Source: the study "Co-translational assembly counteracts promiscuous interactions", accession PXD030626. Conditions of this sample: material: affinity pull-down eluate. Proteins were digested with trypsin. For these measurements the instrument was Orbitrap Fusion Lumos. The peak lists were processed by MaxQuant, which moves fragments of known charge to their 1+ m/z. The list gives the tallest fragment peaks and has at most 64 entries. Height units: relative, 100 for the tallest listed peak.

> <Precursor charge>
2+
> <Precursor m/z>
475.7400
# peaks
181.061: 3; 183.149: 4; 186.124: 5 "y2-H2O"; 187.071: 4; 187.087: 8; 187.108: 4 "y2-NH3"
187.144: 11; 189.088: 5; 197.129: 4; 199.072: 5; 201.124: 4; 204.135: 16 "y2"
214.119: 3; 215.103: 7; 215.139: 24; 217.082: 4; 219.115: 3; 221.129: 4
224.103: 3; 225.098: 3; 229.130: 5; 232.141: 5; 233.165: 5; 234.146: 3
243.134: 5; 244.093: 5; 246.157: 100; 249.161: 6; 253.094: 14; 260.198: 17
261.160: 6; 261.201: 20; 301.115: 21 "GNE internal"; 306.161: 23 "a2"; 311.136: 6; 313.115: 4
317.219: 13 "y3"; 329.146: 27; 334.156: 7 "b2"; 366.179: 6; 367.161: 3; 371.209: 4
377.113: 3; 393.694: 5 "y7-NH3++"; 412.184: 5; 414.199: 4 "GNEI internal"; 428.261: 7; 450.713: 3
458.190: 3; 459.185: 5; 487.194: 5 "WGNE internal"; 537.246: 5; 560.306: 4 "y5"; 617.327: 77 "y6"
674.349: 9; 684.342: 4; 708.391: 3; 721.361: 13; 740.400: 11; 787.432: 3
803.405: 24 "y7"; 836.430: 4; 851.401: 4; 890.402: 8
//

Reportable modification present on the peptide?
None.

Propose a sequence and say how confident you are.
FWGNEIGK
Confidence: 99%

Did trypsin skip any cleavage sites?
No.

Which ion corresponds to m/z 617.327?
Identity of m/z 617.327: y6 - the last 6 residues (GNEIGK), charge 1+.

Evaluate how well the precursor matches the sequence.
Theory gives m/z 475.7402; the error is then -0.3 ppm.

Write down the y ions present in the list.
y2, y3, y5, y6 and y7.